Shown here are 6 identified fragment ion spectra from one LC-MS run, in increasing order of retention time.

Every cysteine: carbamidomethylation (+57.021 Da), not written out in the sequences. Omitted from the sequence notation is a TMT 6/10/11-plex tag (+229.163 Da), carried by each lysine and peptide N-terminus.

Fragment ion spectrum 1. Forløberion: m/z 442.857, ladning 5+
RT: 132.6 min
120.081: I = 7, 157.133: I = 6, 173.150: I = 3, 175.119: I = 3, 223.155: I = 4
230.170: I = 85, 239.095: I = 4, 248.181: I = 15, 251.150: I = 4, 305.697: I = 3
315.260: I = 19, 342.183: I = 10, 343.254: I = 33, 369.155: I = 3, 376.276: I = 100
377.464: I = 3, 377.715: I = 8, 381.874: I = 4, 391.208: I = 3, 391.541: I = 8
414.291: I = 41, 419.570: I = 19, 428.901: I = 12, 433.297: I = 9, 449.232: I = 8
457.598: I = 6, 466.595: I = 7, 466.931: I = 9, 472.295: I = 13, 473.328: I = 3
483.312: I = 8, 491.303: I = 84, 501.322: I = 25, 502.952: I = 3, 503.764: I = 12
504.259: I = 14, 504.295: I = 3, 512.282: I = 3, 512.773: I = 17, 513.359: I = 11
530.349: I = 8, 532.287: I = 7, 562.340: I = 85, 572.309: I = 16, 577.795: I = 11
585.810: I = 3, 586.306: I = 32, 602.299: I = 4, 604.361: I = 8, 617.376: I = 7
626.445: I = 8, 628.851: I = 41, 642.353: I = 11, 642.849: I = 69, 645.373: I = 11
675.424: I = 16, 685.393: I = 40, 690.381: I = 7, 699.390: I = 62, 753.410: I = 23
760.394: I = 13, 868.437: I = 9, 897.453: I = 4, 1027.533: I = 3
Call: IASHDDRFLLHLADK via the M+1 peak
Confidence: 99%
Matched intensity: 73%; Organism: Homo sapiens
Ion assignments: y1 = 376.276; y2 = 491.303; y3 = 562.340; y4 = 675.424; b1 = 343.254; b2 = 414.291; b3 = 501.322; b5 = 753.410; b6 = 868.437; b7++ = 512.773; b7+++ = 342.183; b8++ = 586.306; b8+++ = 391.208; b9++ = 642.849; b9+++ = 428.901; b10++ = 699.390; b10+++ = 466.595; b11+++ = 512.282; b3-H2O = 483.312; b7-H2O++ = 503.764; b7-NH3++ = 504.259; b8-NH3++ = 577.795; b10-H2O++ = 690.381; a1 = 315.260; a3 = 473.328; LH-CO internal = 223.155; LH internal = 251.150; DRFL internal = 532.287; immonium F = 120.081; cleaved tag = 230.170; b8+++ isotope = 391.541; b10+++ isotope = 466.931

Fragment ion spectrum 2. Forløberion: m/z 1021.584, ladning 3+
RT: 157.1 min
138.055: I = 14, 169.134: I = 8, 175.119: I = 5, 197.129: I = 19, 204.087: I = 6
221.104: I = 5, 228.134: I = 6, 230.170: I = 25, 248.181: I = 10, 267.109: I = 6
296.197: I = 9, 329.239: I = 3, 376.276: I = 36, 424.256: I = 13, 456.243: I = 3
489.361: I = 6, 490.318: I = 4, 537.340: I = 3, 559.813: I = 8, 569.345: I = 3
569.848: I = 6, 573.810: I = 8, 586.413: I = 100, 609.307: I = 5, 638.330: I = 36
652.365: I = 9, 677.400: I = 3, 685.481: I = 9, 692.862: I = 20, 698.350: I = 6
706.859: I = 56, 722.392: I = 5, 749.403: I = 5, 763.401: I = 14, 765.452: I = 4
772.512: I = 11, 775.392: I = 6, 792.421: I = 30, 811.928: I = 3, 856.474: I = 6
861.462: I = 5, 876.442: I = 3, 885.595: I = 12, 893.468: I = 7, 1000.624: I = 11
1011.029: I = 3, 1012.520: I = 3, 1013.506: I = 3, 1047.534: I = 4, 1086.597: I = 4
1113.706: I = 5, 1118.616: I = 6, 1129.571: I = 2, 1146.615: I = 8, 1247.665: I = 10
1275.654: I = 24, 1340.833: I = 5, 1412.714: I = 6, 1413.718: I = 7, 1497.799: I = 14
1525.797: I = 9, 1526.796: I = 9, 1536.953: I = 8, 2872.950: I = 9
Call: RYQDTPGVEHIPVVQIDLSVPLK via the M+1 peak
Confidence: 99%
Matched intensity: 81%; Organism: Homo sapiens
Ion assignments: y1 = 376.276; y2 = 489.361; y3 = 586.413; y4 = 685.481; y5 = 772.512; y6 = 885.595; y7 = 1000.624; y8 = 1113.706; y10 = 1340.833; y12 = 1536.953; b3 = 677.400; b4 = 792.421; b5 = 893.468; b7 = 1047.534; b8 = 1146.615; b8++ = 573.810; b9 = 1275.654; b9++ = 638.330; b10 = 1412.714; b10++ = 706.859; b11 = 1525.797; b11++ = 763.401; b12++ = 811.928; b13++ = 861.462; b4-NH3 = 775.392; b5-NH3 = 876.442; b10-NH3++ = 698.350; a8 = 1118.616; a9 = 1247.665; a11 = 1497.799; PV-CO internal = 169.134; PV internal = 197.129; VQ internal = 228.134; EH internal = 267.109; PVV internal = 296.197; PVVQ internal = 424.256; VQID internal = 456.243; PVVQI internal = 537.340; PVVQID internal = 652.365; cleaved tag = 230.170; b10 isotope = 1413.718; b11 isotope = 1526.796

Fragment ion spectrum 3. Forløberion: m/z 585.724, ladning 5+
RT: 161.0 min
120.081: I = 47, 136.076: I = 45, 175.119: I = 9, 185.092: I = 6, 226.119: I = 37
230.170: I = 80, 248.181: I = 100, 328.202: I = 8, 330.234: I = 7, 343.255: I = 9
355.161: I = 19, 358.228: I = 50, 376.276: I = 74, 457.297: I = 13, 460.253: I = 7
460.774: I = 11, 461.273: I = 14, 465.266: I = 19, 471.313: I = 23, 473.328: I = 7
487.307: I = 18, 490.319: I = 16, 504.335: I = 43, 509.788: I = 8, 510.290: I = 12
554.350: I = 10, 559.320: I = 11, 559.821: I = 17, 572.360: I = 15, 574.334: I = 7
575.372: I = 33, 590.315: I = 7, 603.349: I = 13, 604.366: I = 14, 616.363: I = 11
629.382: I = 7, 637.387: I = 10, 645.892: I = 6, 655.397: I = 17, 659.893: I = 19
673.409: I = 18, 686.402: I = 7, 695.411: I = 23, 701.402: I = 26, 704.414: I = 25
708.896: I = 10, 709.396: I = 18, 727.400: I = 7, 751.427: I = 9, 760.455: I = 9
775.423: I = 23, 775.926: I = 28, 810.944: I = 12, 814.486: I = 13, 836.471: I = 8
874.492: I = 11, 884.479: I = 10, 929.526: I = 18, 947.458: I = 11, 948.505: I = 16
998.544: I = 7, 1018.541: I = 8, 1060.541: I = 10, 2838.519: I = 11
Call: QLTTYLTDRIDAFQVPQEAQK via the M+1 peak
Confidence: 99%
Matched intensity: 59%; Organism: Homo sapiens
Ion assignments: y1 = 376.276; y2 = 504.335; y3 = 575.372; y4 = 704.414; y6 = 929.526; y6++ = 465.266; b1 = 358.228; b2 = 471.313; b3 = 572.360; b4 = 673.409; b5 = 836.471; b11++ = 775.423; b12++ = 810.944; b13++ = 884.479; b14++ = 948.505; y2-NH3 = 487.307; y4-H2O = 686.402; b3-H2O = 554.350; b4-H2O = 655.397; b10-NH3++ = 709.396; a1 = 330.234; PQ internal = 226.119; PQE internal = 355.161; immonium F = 120.081; immonium Y = 136.076; cleaved tag = 230.170; b11++ isotope = 775.926

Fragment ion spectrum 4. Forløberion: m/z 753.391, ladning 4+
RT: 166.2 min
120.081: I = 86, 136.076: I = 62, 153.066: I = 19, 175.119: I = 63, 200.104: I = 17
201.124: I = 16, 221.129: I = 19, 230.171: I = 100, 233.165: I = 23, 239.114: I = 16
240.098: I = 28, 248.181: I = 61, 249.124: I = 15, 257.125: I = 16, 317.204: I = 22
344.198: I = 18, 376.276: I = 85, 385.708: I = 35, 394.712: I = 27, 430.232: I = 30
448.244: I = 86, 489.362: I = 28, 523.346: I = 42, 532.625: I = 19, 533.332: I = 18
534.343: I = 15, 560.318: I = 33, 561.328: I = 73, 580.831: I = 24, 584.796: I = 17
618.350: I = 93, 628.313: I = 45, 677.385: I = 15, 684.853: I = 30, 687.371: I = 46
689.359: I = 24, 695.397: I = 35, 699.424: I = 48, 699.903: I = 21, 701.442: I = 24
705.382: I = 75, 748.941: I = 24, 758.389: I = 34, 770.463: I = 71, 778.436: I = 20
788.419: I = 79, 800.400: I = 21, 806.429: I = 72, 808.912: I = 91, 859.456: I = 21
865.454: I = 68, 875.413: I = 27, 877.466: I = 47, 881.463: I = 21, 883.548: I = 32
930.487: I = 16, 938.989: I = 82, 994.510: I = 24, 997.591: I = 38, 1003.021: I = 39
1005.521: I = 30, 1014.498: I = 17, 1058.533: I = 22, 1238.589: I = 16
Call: SMIGSTAQQFLTFLSHRGEETGNIR via the M+1 peak
Confidence: 99%
Matched intensity: 65%; Organism: Homo sapiens
Ion assignments: y1 = 175.119; y5 = 560.318; y6 = 689.359; y10++ = 584.796; y11++ = 628.313; y12++ = 684.853; y13++ = 758.389; y14++ = 808.912; y15++ = 865.454; y16++ = 938.989; y17++ = 1003.021; b1 = 317.204; b2 = 448.244; b3 = 561.328; b4 = 618.350; b5 = 705.382; b6 = 806.429; b7 = 877.466; b8 = 1005.521; y9-NH3 = 1014.498; y11-NH3 = 1238.589; y17-NH3++ = 994.510; y18-NH3++ = 1058.533; b2-H2O = 430.232; b5-H2O = 687.371; b6-H2O = 788.419; b7-H2O = 859.456; a3 = 533.332; a5 = 677.385; a6 = 778.436; AQ internal = 200.104; LS internal = 201.124; TF-CO internal = 221.129; TF internal = 249.124; QQ internal = 257.125; immonium F = 120.081; cleaved tag = 230.171

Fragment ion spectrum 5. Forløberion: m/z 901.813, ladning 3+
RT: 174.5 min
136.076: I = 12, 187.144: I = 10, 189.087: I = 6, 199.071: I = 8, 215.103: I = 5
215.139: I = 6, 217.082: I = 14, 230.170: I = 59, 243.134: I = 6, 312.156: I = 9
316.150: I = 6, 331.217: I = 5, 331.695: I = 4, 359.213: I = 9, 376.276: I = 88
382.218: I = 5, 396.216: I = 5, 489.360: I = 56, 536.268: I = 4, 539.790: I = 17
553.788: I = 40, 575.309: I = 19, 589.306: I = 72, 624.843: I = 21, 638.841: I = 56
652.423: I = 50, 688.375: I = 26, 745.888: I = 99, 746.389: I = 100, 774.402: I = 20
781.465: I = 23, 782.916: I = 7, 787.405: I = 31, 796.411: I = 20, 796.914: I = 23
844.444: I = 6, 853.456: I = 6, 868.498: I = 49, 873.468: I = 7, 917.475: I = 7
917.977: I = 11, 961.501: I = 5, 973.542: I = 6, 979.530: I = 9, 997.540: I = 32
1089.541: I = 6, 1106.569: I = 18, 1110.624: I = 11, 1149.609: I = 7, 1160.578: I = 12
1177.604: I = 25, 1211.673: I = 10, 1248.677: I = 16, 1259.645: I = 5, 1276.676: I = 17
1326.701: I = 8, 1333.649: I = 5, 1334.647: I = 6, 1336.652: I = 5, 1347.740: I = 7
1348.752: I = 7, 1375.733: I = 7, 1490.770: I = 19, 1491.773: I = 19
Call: EFREVSEAVVDTLESEYLK via the M+2 peak
Confidence: 90%
Matched intensity: 91%; Organism: Homo sapiens
Ion assignments: y1 = 376.276; y2 = 489.360; y3 = 652.423; y4 = 781.465; y5 = 868.498; y6 = 997.540; y7 = 1110.624; y8 = 1211.673; y9 = 1326.701; b1 = 359.213; b3++ = 331.695; b4++ = 396.216; b7 = 1106.569; b7++ = 553.788; b8 = 1177.604; b8++ = 589.306; b9 = 1276.676; b9++ = 638.841; b10 = 1375.733; b10++ = 688.375; b11 = 1490.770; b11++ = 745.888; b12++ = 796.411; b14++ = 917.475; y6-H2O = 979.530; b4-NH3 = 774.402; b5-NH3 = 873.468; b7-NH3 = 1089.541; b8-NH3 = 1160.578; b9-NH3 = 1259.645; b12-H2O++ = 787.405; b13-NH3++ = 844.444; a1 = 331.217; a8 = 1149.609; a9 = 1248.677; a10 = 1347.740; TL-CO internal = 187.144; SE-CO internal = 189.087; SE-H2O internal = 199.071; VD internal = 215.103; TL internal = 215.139; SE internal = 217.082; LE internal = 243.134; EVS internal = 316.150; immonium Y = 136.076; cleaved tag = 230.170; b11++ isotope = 746.389; b12++ isotope = 796.914; b14++ isotope = 917.977; a10 isotope = 1348.752; b11 isotope = 1491.773

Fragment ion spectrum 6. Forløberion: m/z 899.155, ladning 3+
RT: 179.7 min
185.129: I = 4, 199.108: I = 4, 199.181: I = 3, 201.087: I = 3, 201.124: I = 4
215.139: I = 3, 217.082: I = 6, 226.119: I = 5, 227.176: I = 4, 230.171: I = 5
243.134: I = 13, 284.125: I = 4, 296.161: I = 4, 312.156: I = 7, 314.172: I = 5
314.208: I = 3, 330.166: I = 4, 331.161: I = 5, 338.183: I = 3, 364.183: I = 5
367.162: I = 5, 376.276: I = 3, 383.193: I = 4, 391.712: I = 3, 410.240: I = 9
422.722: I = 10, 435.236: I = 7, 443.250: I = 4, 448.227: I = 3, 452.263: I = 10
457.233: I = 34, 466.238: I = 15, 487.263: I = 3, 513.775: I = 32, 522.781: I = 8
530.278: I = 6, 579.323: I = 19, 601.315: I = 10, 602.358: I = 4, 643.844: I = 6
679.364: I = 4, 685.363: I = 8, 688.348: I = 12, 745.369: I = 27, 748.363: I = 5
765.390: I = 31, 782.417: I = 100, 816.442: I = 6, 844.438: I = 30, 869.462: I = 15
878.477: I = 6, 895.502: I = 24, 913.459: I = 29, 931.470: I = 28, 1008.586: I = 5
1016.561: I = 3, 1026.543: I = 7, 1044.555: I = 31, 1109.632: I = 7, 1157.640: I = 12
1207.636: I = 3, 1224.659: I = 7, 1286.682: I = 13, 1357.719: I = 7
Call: EGNASGVSLLEALDTILPPTRPTD
Confidence: 90%
Matched intensity: 44%; Organism: Homo sapiens
Ion assignments: b3 = 530.278; b4 = 601.315; b5 = 688.348; b6 = 745.369; b7 = 844.438; b8 = 931.470; b9 = 1044.555; b10 = 1157.640; b11 = 1286.682; b12 = 1357.719; y2-H2O = 217.082; y7-H2O = 765.390; y8-H2O = 878.477; y11-H2O = 1207.636; b8-H2O = 913.459; b9-H2O = 1026.543; a7 = 816.442; a9 = 1016.561; PPT internal = 296.161; LDT-H2O internal = 312.156; LEA internal = 314.172; SLL internal = 314.208; LDT internal = 330.166; SGVS internal = 331.161; SLLE internal = 443.250; PPTR internal = 452.263; cleaved tag = 230.171

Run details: Taxon: Homo sapiens. Experimental condition: material: lung tissue; clinical group: never-smoker lung adenocarcinoma without EGFR or ALK alteration; extract: tryptic peptides, high-pH reversed-phase fraction, global proteome; fraction: 4. The proteins underwent trypsin digestion. Instrument: Q Exactive, HCD.